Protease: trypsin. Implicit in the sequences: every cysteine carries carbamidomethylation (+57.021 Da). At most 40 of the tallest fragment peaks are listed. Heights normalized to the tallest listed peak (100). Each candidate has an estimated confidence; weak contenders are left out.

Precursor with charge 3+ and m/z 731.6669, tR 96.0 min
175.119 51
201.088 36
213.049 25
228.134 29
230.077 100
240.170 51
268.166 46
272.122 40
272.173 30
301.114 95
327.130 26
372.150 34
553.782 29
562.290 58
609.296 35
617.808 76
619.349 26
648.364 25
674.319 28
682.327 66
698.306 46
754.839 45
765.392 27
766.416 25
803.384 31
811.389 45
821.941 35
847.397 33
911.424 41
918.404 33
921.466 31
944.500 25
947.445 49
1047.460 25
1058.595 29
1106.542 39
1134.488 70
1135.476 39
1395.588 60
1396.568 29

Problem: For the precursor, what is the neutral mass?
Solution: Neutral mass = 3 × (m/z − 1.00728) = 2191.979 Da.

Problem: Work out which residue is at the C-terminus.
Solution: Arginine (R)

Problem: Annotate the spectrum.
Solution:
- y1, 175.12
- y6, 803.38
- y7, 918.40
- y8, 1047.46
- y9, 1134.49
- y11, 1395.59
- y11 2+, 698.31
- y12 2+, 754.84
- y13 2+, 811.39
- y15 2+, 911.42
- b2, 230.08
- b3, 301.11
- b4, 372.15
- b2-NH3, 213.05
- internal AE, 201.09
- internal IN, 228.13
- internal AAE, 272.12

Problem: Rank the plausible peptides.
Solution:
#1 DNAAEALINFSEDQEHYAR: firm, 99%

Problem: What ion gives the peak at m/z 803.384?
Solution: That peak, m/z 803.384, is y6: the last 6 residues (QEHYAR), charge 1+.

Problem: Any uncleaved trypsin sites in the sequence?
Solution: No missed sites.

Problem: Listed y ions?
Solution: y1, y6, y7, y8, y9, y11, y12, y13 and y15.

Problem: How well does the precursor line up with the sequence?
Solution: Theory gives m/z 731.6663; the error is then +0.8 ppm.